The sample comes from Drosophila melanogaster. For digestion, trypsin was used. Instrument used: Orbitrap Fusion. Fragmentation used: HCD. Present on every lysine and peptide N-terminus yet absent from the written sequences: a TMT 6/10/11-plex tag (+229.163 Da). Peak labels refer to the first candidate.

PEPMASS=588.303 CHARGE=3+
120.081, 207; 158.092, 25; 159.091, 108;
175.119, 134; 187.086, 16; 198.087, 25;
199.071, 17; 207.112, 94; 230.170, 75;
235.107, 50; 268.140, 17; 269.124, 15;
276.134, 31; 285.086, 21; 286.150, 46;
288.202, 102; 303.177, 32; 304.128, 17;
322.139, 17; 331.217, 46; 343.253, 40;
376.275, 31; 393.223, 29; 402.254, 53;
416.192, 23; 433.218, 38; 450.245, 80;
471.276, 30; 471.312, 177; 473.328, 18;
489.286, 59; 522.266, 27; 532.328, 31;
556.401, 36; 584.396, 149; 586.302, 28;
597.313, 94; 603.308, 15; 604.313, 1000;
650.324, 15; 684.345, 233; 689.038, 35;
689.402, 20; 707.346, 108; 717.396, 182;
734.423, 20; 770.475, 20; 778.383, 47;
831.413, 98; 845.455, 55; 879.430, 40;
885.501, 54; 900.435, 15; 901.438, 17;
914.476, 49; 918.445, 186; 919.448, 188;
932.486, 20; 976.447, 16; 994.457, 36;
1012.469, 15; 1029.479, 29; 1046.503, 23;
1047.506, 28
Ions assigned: 120.081: immonium F | 158.092: y1-NH3 | 175.119: y1 | 207.112: int SF-CO | 230.170: intact tag | 235.107: int SF | 276.134: int FQ | 286.150: y2-NH3 | 303.177: y2 | 304.128: int SFS-H2O | 322.139: int SFS | 331.217: b1 | 402.254: b2 | 433.218: y3-NH3 | 450.245: y3 | 471.276: b3-H2O | 489.286: b3 | 586.302: b4-H2O | 597.313: y4 | 604.313: b4 | 684.345: y5 | 689.402: a5 | 717.396: b5 | 831.413: y6 | 845.455: b6 | 900.435: y7-H2O | 914.476: b7-H2O | 918.445: y7 | 919.448: y7 iso1 | 932.486: b7 | 1029.479: y8-NH3 | 1046.503: y8 | 1047.506: y8 iso1
Interpretation: TASDLQSFSFFQR
Match probability: 0.99
Mods: only the fixed ones | Intensity explained: 71% | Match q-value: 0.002 | Precursor neutral mass: 1761.887 Da